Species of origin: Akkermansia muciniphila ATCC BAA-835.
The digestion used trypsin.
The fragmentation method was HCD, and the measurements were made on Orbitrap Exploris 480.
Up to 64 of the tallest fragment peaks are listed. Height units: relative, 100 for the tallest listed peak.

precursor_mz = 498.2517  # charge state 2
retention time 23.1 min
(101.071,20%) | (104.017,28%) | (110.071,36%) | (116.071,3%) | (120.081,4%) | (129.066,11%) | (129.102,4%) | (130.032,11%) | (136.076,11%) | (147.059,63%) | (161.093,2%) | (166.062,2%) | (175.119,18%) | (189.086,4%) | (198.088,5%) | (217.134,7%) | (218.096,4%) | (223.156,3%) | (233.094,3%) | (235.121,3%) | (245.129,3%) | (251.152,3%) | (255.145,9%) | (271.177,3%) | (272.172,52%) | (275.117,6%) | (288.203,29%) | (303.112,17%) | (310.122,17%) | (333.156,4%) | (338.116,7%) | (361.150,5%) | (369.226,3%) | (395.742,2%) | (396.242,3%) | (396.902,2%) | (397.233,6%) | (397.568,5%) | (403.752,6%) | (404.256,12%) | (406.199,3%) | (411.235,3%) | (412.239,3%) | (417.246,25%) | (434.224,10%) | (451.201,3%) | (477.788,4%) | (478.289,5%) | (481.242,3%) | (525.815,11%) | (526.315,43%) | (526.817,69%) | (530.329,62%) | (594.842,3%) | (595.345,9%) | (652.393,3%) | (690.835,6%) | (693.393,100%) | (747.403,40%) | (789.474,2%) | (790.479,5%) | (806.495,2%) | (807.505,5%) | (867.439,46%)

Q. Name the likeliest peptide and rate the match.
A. GAC(+71.04)YIEIR - good, 90%

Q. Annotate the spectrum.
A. y5 693.393 | y4 530.329 | y6 867.439 | y2 288.203 | y3 417.246 | a2 101.071 | y1 175.119 | b3 303.112 | b2 129.066 | immonium Y 136.076 | y6++ 434.224 | a3 275.117 | internal-YIE 406.199 | y2-NH3 271.177 | internal-C(+71.04)YI 451.201

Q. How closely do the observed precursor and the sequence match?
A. Taking 498.2526 as the calculated m/z, the error equals -1.8 ppm.

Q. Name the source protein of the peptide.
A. TPR repeat-containing protein (Amuc_0316, B2UMV2), residues 88 to 95.

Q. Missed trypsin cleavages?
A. Missed cleavages: none.

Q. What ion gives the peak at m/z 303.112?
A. At m/z 303.112 the ion is b3, which denotes the first 3 residues (GAC), charge 1+.